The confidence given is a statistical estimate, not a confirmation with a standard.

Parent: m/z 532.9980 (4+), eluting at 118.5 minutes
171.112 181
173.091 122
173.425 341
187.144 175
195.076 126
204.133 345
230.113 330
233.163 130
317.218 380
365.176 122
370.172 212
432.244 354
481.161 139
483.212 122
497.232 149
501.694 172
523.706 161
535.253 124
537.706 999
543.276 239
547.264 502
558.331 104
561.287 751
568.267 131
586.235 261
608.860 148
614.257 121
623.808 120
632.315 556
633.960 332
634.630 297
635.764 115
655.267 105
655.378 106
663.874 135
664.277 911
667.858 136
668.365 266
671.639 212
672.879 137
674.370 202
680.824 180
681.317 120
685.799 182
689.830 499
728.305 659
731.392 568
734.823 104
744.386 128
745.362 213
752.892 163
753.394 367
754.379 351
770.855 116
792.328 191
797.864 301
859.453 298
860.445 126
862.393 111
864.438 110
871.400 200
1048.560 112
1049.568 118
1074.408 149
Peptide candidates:
  TQSAFSEDGLPVGAGLEDLGK, carrying a calcium ion in place of two protons (+37.947 Da) at an undetermined site (confidence 0.90)
Explained peaks:
* 204.13 = y2
* 230.11 = b2
* 317.22 = y3
* 370.17 = b4-H2O
* 432.24 = y4
* 535.25 = b5
* 543.28 = y5-H2O
* 561.29 = y5
* 674.37 = y6
* 680.82 = y14-H2O^2
* 681.32 = y14-NH3^2
* 689.83 = y14^2
* 731.39 = y7
* 797.86 = y16^2
* 859.45 = y9
* 862.39 = y17-H2O^2
* 871.40 = y17^2
* 1074.41 = b10

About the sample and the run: Proteins were cut into peptides with trypsin. Acquisition was done on Orbitrap Fusion.